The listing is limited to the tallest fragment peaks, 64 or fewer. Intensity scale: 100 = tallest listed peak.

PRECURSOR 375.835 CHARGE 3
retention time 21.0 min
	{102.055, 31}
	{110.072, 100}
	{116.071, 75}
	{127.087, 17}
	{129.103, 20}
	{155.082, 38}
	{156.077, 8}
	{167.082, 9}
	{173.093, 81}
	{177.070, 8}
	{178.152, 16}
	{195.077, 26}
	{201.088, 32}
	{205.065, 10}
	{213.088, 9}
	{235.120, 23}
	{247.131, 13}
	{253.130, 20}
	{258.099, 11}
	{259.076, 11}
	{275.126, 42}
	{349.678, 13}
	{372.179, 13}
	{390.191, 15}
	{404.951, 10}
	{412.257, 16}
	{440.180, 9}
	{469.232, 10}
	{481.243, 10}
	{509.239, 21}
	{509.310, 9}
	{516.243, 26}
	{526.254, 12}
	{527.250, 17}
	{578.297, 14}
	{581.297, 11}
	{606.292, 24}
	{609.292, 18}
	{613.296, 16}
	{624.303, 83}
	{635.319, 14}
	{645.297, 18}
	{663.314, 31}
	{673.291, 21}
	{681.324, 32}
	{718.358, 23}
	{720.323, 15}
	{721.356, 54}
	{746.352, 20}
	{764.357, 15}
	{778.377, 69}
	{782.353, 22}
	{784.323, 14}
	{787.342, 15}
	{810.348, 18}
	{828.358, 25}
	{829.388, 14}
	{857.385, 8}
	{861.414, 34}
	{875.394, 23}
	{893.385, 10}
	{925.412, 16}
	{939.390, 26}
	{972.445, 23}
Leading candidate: AEM[Oxidation]GPPHHHP
Confidence: 0.99
Mods: oxidation on M3
Calculated mass: 1124.4822 Da
Explained intensity: 47%
Backbone bonds with an ion: 8 of 9
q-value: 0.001
Species: Homo sapiens
Stretches of unproven order: A1-E2
Annotation:
102.055 → immonium E
110.072 → immonium H
116.071 → y1
173.093 → a2
201.088 → b2
235.120 → y2-H2O
253.130 → y2
372.179 → y3-H2O
390.191 → y3
469.232 → int. PPHH
509.239 → y4-H2O
527.250 → y4
606.292 → int. PPHHH
624.303 → y5
721.356 → y6
778.377 → y7
861.414 → y8-CH4SO
925.412 → y8

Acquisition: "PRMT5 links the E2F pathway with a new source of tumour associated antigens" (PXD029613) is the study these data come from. This one is from Homo sapiens. Sample conditions: strain: HCT116; material: colon cancer cells. No digest: the peptides were measured without adding a protease. Tandem mass spectra were obtained on Orbitrap Fusion Lumos.